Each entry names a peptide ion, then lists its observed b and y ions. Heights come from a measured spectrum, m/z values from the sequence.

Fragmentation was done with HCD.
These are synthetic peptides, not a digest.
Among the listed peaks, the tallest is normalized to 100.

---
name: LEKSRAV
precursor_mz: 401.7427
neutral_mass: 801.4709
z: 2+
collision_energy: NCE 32
mzs: [560.3515,689.3940,432.2565,280.6794,243.1339,345.2007,118.0863,307.6847,189.1234]
intensities: [100,59,44,12,11,6,2,2,1]
ion: ["y5","y6","y4","y5++","b2","y6++","y1","b5++","y2"]

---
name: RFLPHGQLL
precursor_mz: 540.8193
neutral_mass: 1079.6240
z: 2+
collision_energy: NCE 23
mzs: [475.2720,418.7299,417.2609,651.3726,664.3777,245.1860,708.3940,430.2660,836.4526,354.7007,567.3250,373.2445,514.3137,304.1768,326.1899]
intensities: [100,76,24,20,17,7,5,4,4,3,3,2,2,1,1]
ion: ["b8++","b7++","b3","b5","y6","y2","b6","y4","b7","b6++","y5","y3","b4","b2","b5++"]

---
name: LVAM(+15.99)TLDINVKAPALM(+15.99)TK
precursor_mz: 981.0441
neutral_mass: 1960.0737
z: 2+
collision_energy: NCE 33
mzs: [676.3698,747.4069,1088.6133,284.1969,1316.7242,875.5019,213.1598,395.1959,760.3909,431.2323,1201.6973,248.1605,974.5703,579.3171,1429.8083,508.2799,874.9679,1285.7184,147.1128,532.2800,601.3523,987.5179]
intensities: [100,56,49,41,38,36,34,33,28,25,22,20,19,14,14,13,13,13,12,11,9,8]
ion: ["y6","y7","y10","b3","y12","y8","b2","y3","b7","b4","y11","y2","y9","y5","y13","y4","y16++","b12","y1","b5","y11++","b9"]

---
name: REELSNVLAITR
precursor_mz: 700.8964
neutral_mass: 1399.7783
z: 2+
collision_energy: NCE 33
mzs: [175.1190,1012.5422,1244.6844,828.4210,415.1936,986.5993,1226.6740,1115.6418,414.7141,873.5153,1125.6262,941.5051,729.3526,471.2562,276.1666,506.7747,786.4832,460.2878,573.3719,286.1510,389.2507,615.3097,528.2776,613.8406,672.4403]
intensities: [100,85,66,59,46,46,41,34,31,28,28,27,26,23,18,14,13,12,12,11,10,10,8,8,6]
ion: ["y1","b9","y11","b7","b3","y9","b11","y10","b7++","y8","b10","b8","b6","b8++","y2","b9++","y7","y4","y5","b2","y3","b5","b4","b11++","y6"]

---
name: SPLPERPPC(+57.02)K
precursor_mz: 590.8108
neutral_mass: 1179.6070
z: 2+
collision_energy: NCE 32
mzs: [883.4454,442.2263,185.0921,298.1761,996.5295,498.7684,501.2490,547.2948,657.3501,680.3726,786.3927,147.1128,1034.5088]
intensities: [100,31,30,14,14,10,5,4,4,4,4,3,1]
ion: ["y7","y7++","b2","b3","y8","y8++","y4","y9++","y5","b6","y6","y1","b9"]

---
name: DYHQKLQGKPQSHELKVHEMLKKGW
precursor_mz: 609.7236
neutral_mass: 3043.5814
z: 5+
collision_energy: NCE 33
mzs: [692.3788,649.6805,205.0972,390.2136,416.1565,514.7709,262.1186,711.3860,518.3085,684.8947,762.4331,544.2150,631.3926,749.4160,861.4614,446.2415,516.5953,545.6327,549.7881,559.6095,564.3051,672.3100,891.4757,974.0171,279.0975,381.7202,393.2007,598.3146,628.3526,640.0025,662.3439,817.9454,1028.5345]
intensities: [100,85,77,69,69,62,46,46,38,38,38,31,31,31,31,23,23,23,23,23,23,23,23,23,15,15,15,15,15,15,15,15,15]
ion: ["y17+++","y16+++","y1","y3","b3","y8++","y2","y18+++","y4","y11++","y6","b4","y5","y12++","y14++","y7++","b13+++","y13+++","b9++","b14+++","y9++","b5","y7","y16++","b2","y6++","b6++","b10++","y10++","b16+++","b11++","y13++","y8"]

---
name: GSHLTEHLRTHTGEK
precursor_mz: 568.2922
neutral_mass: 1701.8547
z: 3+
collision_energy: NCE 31
mzs: [711.3784,654.8364,282.1197,778.8818,147.1128,539.7913,779.9079,604.3126,395.2037,434.2245,333.1768,625.2940,635.3260,672.3311,714.3605,471.2618]
intensities: [100,81,34,28,25,19,16,12,9,9,6,6,6,6,6,3]
ion: ["y12++","y11++","b3","b14++","y1","y9++","y13++","y10++","b4","y4","y3","b6","b11++","y6","b13++","y8++"]

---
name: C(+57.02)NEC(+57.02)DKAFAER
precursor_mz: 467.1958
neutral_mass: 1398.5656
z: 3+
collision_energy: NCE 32
mzs: [522.2671,593.3042,375.1987,175.1190,498.7320,620.2748,563.2533,304.1616,275.0808,404.1234,721.3992,836.4261,361.2032,418.7167,261.6372,996.4567,679.1810,297.1557,564.1541,188.1030]
intensities: [100,86,72,36,31,22,20,16,14,14,13,12,10,9,5,5,4,2,2,1]
ion: ["y4","y5","y3","y1","y8++","y10++","y9++","y2","b2","b3","y6","y7","y6++","y7++","y4++","y8","b5","y5++","b4","y3++"]

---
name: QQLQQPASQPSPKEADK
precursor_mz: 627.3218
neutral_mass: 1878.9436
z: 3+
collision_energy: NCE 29
mzs: [627.8199,871.4520,257.1244,436.2296,370.2085,687.3672,812.4205,626.3256,691.8492,1086.5426,1254.6324,498.2671,543.7749,755.8784,147.1128,774.3992,579.2935,333.1768,262.1397,462.2195,794.4155,999.5106,344.1872,867.4263,1157.5797]
intensities: [100,55,17,14,13,13,13,11,10,10,10,7,7,6,5,5,4,3,2,2,2,2,1,1,1]
ion: ["y12++","y8","b2","y8++","b3","y6","y15++","b5","y13++","y10","y12","b4","y10++","y14++","y1","y7","y11++","y3","y2","y4","b7","y9","y6++","b16++","y11"]

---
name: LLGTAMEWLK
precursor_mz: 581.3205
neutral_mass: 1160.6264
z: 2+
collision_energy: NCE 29
mzs: [935.4655,227.1754,777.3964,1048.5496,706.3593,878.4440,446.2762,575.3188,147.1128,284.1969,260.1969,385.2445]
intensities: [100,24,14,13,8,8,7,5,4,4,2,1]
ion: ["y8","b2","y6","y9","y5","y7","y3","y4","y1","b3","y2","b4"]

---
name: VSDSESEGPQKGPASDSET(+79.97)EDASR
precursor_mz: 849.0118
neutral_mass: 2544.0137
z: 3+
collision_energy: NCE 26
mzs: [906.3758,1014.4131,1179.9639,877.8651,765.3094,1223.4799,1176.4053,187.1077,701.2619,1122.4504,672.7512,974.3463,518.2093,577.2576,734.2839,685.3151,1089.3732,970.8971,1016.4167,887.3142,302.1347,786.3446,605.2413]
intensities: [100,90,56,45,37,35,29,23,23,23,22,21,20,17,17,16,16,15,14,13,12,12,11]
ion: ["y17++","y19++","y22++","y16++","y14++","y23++","y10","b2","y13++","y21++","y12++","y8","b5","y5","b7","b14++","y9","y18++","b10","y7","b3","b16++","b6"]

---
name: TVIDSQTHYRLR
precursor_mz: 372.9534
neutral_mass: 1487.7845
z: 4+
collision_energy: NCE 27
mzs: [588.2994,530.7859,201.1234,423.2407,487.2700,644.8415,372.7168,175.1190,354.1931,392.5354,430.2301]
intensities: [100,56,13,9,6,6,5,3,2,2,2]
ion: ["y9++","y8++","b2","y6++","y7++","y10++","y5++","y1","y8+++","y9+++","y10+++"]

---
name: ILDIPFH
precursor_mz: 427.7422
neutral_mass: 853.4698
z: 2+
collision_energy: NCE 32
mzs: [400.1979,156.0768,303.1452,628.3090,227.1754,513.2820,741.3930,342.2024]
intensities: [100,80,17,13,12,12,10,9]
ion: ["y3","y1","y2","y5","b2","y4","y6","b3"]

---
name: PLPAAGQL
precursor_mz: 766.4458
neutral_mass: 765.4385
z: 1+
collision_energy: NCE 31
mzs: [556.3090,211.1441,450.2711,379.2340,388.2191,507.2926,635.3511,669.3930,260.1605,308.1969]
intensities: [100,13,13,12,8,6,6,5,4,4]
ion: ["y6","b2","b5","b4","y4","b6","b7","y7","y2","b3"]